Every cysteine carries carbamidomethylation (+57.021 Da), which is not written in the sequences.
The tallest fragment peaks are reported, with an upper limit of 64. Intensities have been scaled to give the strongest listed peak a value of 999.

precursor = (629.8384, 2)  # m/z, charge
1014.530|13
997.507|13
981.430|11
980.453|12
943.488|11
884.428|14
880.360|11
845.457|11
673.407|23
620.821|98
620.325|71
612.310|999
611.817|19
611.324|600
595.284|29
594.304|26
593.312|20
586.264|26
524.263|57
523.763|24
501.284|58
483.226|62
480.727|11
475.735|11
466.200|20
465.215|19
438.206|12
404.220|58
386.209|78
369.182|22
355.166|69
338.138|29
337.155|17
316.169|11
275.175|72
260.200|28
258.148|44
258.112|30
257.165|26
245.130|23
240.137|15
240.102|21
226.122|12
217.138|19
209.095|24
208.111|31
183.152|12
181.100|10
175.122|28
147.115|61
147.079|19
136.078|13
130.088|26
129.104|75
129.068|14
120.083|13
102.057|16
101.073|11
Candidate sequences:
* AADRGDLNAISR	0.90
Molecular formula: C50H87N19O19 | Error: +15.6 ppm | Explained intensity: 13% | Source protein: PTS mannose/fructose/sorbose transporter subunit IIC (levF, A0A1D2KXC6) | Measured neutral mass: 1257.662 Da | Order taken from the database: A1-D3, G5-D6, L7-A9
Labelled peaks:
mz,ion
175.122,y1
240.102,b3-H2O
245.130,y2-NH3
258.112,b3
386.209,y7-NH3(2+)
501.284,y9(2+)
586.264,b6
620.821,precursor-H2O(2+)
673.407,y6
845.457,y8
884.428,b9
997.507,b10

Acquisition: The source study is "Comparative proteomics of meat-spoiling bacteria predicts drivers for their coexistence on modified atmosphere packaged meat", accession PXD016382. Sample conditions: material: bacterial cells; medium: meat simulation medium; time: exponential growth phase. Digestion of the proteins employed trypsin. Which instrument and fragmentation? Q Exactive HF-X and HCD.